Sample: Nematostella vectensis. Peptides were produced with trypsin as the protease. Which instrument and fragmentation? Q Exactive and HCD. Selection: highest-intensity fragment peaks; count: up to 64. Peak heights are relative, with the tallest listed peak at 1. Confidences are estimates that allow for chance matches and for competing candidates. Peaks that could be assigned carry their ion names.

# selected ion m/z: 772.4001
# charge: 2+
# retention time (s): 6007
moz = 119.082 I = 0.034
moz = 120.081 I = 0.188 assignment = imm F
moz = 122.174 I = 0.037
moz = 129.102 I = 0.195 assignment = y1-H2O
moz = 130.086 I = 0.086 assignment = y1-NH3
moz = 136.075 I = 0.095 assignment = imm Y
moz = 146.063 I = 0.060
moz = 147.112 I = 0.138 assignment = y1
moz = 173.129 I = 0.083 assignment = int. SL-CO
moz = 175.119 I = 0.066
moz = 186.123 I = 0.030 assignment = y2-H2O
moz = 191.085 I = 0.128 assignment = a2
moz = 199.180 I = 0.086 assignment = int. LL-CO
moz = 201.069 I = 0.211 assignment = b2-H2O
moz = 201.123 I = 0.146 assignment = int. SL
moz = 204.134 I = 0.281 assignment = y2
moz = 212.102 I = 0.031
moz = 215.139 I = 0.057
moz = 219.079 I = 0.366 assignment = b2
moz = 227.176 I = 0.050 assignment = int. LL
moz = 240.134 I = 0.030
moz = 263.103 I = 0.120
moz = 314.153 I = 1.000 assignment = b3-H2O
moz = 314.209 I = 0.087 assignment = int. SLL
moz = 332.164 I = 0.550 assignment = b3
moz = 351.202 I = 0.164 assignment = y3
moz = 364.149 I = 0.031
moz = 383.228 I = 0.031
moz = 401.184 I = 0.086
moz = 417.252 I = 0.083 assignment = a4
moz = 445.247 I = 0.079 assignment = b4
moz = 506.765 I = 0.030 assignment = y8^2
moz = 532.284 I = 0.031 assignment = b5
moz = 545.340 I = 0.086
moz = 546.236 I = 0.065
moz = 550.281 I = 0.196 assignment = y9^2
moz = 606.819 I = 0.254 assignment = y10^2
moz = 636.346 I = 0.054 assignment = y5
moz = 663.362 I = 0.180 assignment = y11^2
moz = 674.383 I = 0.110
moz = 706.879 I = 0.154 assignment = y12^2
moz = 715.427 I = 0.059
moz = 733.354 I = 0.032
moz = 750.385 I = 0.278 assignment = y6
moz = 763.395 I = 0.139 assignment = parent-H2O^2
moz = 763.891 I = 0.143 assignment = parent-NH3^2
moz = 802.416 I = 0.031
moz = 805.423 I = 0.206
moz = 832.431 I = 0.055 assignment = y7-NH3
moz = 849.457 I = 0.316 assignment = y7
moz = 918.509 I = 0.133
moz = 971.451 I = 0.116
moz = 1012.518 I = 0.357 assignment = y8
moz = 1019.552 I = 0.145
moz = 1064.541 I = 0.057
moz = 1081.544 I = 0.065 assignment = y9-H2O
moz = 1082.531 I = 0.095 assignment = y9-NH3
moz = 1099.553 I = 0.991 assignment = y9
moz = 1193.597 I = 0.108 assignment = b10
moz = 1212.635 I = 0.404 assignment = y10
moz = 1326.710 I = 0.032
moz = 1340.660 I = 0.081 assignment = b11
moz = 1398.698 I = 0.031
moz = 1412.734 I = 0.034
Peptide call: MSLLSYVNREFGK, 0.99
Modifications: none | Theoretical neutral mass: 1542.7864 Da | Explained intensity: 82% | Backbone bonds with an ion: 11 of 12 | Termini: one end was not made by the enzyme | Residues the ladder does not order: R9-E10